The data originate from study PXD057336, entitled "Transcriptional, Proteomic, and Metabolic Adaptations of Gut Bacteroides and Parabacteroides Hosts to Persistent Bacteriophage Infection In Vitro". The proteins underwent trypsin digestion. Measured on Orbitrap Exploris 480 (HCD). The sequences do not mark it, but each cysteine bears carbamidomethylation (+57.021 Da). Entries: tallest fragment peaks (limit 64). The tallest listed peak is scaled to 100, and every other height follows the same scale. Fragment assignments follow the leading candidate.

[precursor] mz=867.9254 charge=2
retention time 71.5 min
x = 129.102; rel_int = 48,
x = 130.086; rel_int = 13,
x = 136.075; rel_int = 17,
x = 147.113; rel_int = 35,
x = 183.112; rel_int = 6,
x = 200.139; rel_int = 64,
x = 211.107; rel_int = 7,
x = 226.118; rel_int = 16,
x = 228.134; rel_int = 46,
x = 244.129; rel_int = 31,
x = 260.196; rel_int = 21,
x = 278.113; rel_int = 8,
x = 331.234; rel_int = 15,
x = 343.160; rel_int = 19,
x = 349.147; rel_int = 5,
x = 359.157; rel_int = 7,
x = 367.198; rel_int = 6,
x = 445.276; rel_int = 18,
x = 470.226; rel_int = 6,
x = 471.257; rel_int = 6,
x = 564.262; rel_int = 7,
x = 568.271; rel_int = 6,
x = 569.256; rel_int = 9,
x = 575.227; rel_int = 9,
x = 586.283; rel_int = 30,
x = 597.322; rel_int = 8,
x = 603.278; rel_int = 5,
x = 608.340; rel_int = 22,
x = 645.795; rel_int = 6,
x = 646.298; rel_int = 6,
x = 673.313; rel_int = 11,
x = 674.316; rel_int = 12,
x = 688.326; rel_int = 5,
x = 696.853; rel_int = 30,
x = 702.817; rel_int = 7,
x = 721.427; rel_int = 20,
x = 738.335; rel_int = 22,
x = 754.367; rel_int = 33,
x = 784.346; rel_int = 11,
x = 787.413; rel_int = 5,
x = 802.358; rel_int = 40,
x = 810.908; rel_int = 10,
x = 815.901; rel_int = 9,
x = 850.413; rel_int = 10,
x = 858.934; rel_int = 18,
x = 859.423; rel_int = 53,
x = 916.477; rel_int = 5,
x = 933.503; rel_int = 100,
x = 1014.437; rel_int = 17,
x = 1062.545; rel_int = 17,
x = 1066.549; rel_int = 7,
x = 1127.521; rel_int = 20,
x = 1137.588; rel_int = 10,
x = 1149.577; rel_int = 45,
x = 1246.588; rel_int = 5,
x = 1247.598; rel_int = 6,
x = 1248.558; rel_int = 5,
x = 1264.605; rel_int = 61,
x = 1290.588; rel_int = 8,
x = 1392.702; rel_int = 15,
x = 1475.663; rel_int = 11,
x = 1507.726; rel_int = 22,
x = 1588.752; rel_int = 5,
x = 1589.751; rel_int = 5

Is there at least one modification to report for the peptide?
No modification to report.

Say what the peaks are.
129.102 (y1-H2O+); 130.086 (y1-NH3+); 136.075 (imm Y); 147.113 (y1+); 200.139 (a2+); 211.107 (b2-NH3+); 228.134 (b2+); 244.129 (int(DK)); 260.196 (y2+); 278.113 (int(YN)); 331.234 (y3+); 343.160 (b3+); 359.157 (int(DKD)); 445.276 (y4+); 471.257 (b4+); 564.262 (b10++); 568.271 (b5-H2O+); 569.256 (b5-NH3+); 586.283 (b5+); 603.278 (int(PDIYN)); 608.340 (y5+); 645.795 (b11++); 646.298 (b11++ isotope); 673.313 (b6+); 674.316 (int(PDIYNA)); 696.853 (y12++); 702.817 (b12++); 721.427 (y6+); 738.335 (b13++); 754.367 (y13++); 784.346 (b7-H2O+); 802.358 (b7+); 810.908 (y14++); 859.423 (prec-NH3++); 916.477 (y8-NH3+); 933.503 (y8+); 1014.437 (b9+); 1062.545 (y9+); 1127.521 (b10+); 1149.577 (y10+); 1246.588 (y11-H2O+); 1247.598 (y11-H2O+ isotope); 1264.605 (y11+); 1290.588 (b11+); 1392.702 (y12+); 1475.663 (b13+); 1507.726 (y13+); 1588.752 (b14+); 1589.751 (b14+ isotope)

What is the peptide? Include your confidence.
NLDKDSEPDIYNAIK
Certainty: 99%

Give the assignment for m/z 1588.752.
m/z 1588.752 corresponds to b14+, i.e. the first 14 residues (NLDKDSEPDIYNAI), charge 1+.

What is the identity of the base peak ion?
It is y8+ at m/z 933.503: the last 8 residues (PDIYNAIK), charge 1+.

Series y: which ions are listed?
y1, y2, y3, y4, y5, y6, y8, y9, y10, y11, y12, y13 and y14.

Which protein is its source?
Phosphoenolpyruvate carboxykinase (ATP) (pckA, A0A6N2V4I3, Bacteroides intestinalis), residues 286 to 300; it is shared, with other genes numbering 1.